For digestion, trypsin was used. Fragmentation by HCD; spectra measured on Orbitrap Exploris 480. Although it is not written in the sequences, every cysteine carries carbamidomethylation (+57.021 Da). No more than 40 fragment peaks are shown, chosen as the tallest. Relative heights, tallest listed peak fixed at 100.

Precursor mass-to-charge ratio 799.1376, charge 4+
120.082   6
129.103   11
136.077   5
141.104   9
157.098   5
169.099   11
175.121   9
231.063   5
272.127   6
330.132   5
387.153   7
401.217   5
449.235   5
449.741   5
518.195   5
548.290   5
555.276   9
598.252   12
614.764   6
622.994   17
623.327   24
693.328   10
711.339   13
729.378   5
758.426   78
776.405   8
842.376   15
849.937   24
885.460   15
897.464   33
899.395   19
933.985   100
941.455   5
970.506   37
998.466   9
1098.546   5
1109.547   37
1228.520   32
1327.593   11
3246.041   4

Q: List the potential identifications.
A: TEEHTIMGVDDVPAFNVRPDPDPLFPER
Estimated probability: 0.99

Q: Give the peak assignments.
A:
* 120.082 = imm F
* 129.103 = internal GV-CO
* 141.104 = internal PA-CO
* 157.098 = internal GV
* 169.099 = internal PA
* 175.121 = y1
* 231.063 = internal DD
* 272.127 = internal GVD
* 330.132 = internal VDD
* 387.153 = internal GVDD
* 401.217 = y3
* 548.290 = y4
* 598.252 = b5
* 614.764 = b11^2
* 622.994 = y16^3
* 623.327 = y16^3+i
* 693.328 = b6-H2O
* 711.339 = b6
* 758.426 = y6
* 776.405 = y13^2
* 842.376 = b7
* 849.937 = y14^2
* 885.460 = y15^2
* 899.395 = b8
* 933.985 = y16^2
* 970.506 = y8
* 998.466 = b9
* 1098.546 = y19^2
* 1228.520 = b11
* 1327.593 = b12